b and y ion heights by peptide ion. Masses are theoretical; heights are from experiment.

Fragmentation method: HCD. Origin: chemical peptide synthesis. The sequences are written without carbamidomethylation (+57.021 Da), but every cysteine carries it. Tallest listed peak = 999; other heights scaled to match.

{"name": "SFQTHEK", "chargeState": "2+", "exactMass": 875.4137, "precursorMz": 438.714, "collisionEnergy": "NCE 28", "m_z": [147.113,642.321,235.108,514.262,395.198,413.214,276.155,321.664,789.389,363.166,601.273], "rel": [999,598,408,385,281,137,106,96,39,31,25], "label": ["y1","y5","b2","y4","y6++","y3","y2","y5++","y6","b3","b5"]}

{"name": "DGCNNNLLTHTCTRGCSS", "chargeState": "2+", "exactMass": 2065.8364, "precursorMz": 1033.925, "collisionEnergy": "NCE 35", "m_z": [928.361,333.086,827.313,667.283,173.056,675.215,788.299,566.235,561.172,533.214,447.129,583.737], "rel": [999,823,566,430,335,303,294,293,277,145,137,93], "label": ["y8","b3","y7","y6","b2","b6","b7","y5","b5","y9++","b4","y10++"]}

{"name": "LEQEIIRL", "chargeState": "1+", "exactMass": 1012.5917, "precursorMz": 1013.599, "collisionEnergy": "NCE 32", "m_z": [900.515,500.235,771.472,371.193,882.504,514.371,613.319,401.287,243.134], "rel": [999,314,216,162,118,115,106,60,55], "label": ["y7","b4","y6","b3","b7","y4","b5","y3","b2"]}

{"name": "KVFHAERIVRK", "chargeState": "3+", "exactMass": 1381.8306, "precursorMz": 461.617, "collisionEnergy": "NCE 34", "m_z": [578.341,627.875,504.807,436.277,228.171,147.113,515.366,671.468,336.237,400.759,303.214,402.282], "rel": [999,739,177,70,24,20,17,15,13,10,10,10], "label": ["y9++","y10++","y8++","y7++","b2","y1","y4","y5","y5++","y6++","y2","y3"]}

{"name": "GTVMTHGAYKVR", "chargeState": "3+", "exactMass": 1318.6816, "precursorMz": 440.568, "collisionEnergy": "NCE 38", "m_z": [693.404,415.735,175.119,466.259,830.463,531.779,565.346,159.076,636.383,931.511,402.282,274.187], "rel": [999,742,404,292,228,197,167,158,151,148,75,55], "label": ["y6","y7++","y1","y8++","y7","y9++","y4","b2","y5","y8","y3","y2"]}

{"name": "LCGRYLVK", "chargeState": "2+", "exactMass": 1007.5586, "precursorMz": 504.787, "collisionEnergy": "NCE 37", "m_z": [147.113,763.392,895.482,650.308,862.460,487.245,246.181,448.245,325.658,274.122], "rel": [999,774,658,413,315,262,230,211,88,85], "label": ["y1","b6","y7","b5","b7","b4","y2","y7++","b5++","b2"]}

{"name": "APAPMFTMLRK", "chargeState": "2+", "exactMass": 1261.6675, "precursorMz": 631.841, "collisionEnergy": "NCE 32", "m_z": [512.278,169.097,1023.548,795.455,240.134,1094.585,926.495,648.386,596.323,547.796,547.338,463.751,147.113,303.214,416.298,337.187,398.231,1191.638,468.228,558.788], "rel": [999,792,782,383,347,321,211,205,183,178,76,49,43,40,31,30,22,19,17,11], "label": ["y8++","b2","y8","y6","b3","y9","y7","y5","y10++","y9++","y4","y7++","y1","y2","y3","b4","y6++","y10","b5","b10++"]}

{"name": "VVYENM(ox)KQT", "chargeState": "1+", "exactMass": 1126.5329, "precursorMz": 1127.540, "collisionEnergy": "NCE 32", "m_z": [376.219,1008.482,637.297,605.293,752.328,929.403,199.144,880.423,523.254,491.250,362.207,766.340], "rel": [999,949,835,744,743,705,615,550,489,485,367,278], "label": ["y3","b8","y5","b5","b6","y7","b2","b7","y4","b4","b3","y6"]}

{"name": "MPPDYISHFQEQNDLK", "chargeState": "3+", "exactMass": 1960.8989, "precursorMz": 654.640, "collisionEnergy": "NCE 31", "m_z": [867.410,915.936,260.197,761.370,1021.495,229.101,147.113,1245.586,818.884,874.427,746.368,1158.554,623.297,579.781,617.325,679.839,375.224,326.153,1358.670,794.348,511.251], "rel": [999,375,314,155,153,150,149,135,116,105,80,79,57,55,45,38,36,12,12,11,11], "label": ["y14++","y15++","y2","y12++","y8","b2","y1","y10","y13++","y7","y6","y9","y10++","y9++","y5","y11++","y3","b3","y11","b13++","y8++"]}

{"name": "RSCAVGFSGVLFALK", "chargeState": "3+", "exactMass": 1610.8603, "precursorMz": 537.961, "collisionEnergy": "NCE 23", "m_z": [631.298,834.508,747.476,778.366,591.386,574.277,475.208,147.113,1038.598,922.420,433.203,478.302,690.455,316.153,389.687,417.758,287.642,260.197,981.577,865.398,1021.488,238.108,331.234], "rel": [999,754,625,545,534,519,304,290,282,260,245,226,202,201,197,196,191,94,79,75,70,70,67], "label": ["b6","y8","y7","b7","y5","b5","b4","y1","y10","b9","b8++","y4","y6","b6++","b7++","y8++","b5++","y2","y9","b8","b10","b4++","y3"]}

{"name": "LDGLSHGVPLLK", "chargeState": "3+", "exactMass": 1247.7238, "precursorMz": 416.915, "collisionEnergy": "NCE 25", "m_z": [568.327,187.144,510.814,147.113,260.197,425.761,229.118,470.334,626.424,382.245,286.140,876.457,989.541,850.515,482.303], "rel": [999,995,633,161,160,159,113,109,100,91,87,51,49,34,30], "label": ["y11++","y3++","y10++","y1","y2","y8++","b2","y4","y6","y7++","b3","b9","b10","y8","y9++"]}

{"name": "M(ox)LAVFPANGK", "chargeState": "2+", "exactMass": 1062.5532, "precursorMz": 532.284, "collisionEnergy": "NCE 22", "m_z": [803.441,633.336,261.127,732.404,332.164,486.267,431.232,578.301,916.525,204.134,318.177,860.433,675.353,389.214,317.171,147.113], "rel": [999,863,856,819,624,457,451,143,50,37,12,11,10,9,8,7], "label": ["y8","y6","b2","y7","b3","y5","b4","b5","y9","y2","y3","b8","b6","y4","y6++","y1"]}

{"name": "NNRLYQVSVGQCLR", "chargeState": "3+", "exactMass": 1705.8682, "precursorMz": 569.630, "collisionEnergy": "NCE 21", "m_z": [633.314,819.414,732.382,395.204,488.254,444.738,789.400,576.292,888.469,918.483,410.211,366.695,975.501,661.342,448.234,566.299,459.745,537.788,317.160,523.774,175.119,498.278,288.650,1074.569,288.203,331.174,630.328,710.344,1131.591,766.886,796.920,605.306,739.898,385.194,1046.541,229.093], "rel": [999,446,301,301,272,237,224,155,155,143,133,120,105,85,79,70,55,47,41,35,34,33,23,22,20,16,9,9,8,7,7,7,7,6,6,5], "label": ["y5","y7","y6","b6++","b8++","b7++","b6","y4","b7","y8","y7++","y6++","b8","b5","y3","b10++","y8++","b9++","y5++","y9++","y1","b4","y4++","b9","y2","b5++","b11++","b12++","b10","b13++","y13++","y10++","y12++","b3","y9","b2"]}